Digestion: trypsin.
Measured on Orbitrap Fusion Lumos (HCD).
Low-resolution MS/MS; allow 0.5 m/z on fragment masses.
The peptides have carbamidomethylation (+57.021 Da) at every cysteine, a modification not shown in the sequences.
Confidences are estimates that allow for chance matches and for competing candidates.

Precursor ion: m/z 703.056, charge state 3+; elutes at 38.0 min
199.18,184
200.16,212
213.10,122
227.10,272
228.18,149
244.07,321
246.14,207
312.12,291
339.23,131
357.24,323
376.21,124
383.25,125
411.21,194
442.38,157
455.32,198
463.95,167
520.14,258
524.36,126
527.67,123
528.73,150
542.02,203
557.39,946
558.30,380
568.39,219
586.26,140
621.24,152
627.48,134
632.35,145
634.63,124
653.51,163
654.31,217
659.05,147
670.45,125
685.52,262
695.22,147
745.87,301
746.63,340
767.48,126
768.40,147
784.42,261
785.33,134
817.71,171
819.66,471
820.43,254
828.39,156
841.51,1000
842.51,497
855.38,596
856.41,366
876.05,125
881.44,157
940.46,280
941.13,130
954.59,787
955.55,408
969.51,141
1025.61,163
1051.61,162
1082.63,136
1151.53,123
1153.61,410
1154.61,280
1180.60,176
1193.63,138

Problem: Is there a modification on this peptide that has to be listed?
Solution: No, none to report.

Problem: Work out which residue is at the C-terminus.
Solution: K, lysine.

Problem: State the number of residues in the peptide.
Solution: The peptide is 20 residues long.

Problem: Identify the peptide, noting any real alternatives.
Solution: GIIFHTDAVQALGNIPVDVK (very strong, 99%)

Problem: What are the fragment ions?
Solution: 246.14 y2+; 542.02 b10++; 557.39 y5+; 558.30 y5+ iso1; 568.39 b5+; 670.45 y6+; 784.42 b7+ or y7+; 841.51 y8+; 842.51 y8+ iso1; 855.38 b8+; 856.41 b8+ iso1; 954.59 y9+; 955.55 y9+ iso1; 969.51 y18++; 1025.61 y10+ or y19++; 1082.63 b10+; 1153.61 b11+ or y11+

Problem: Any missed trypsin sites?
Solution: It has none.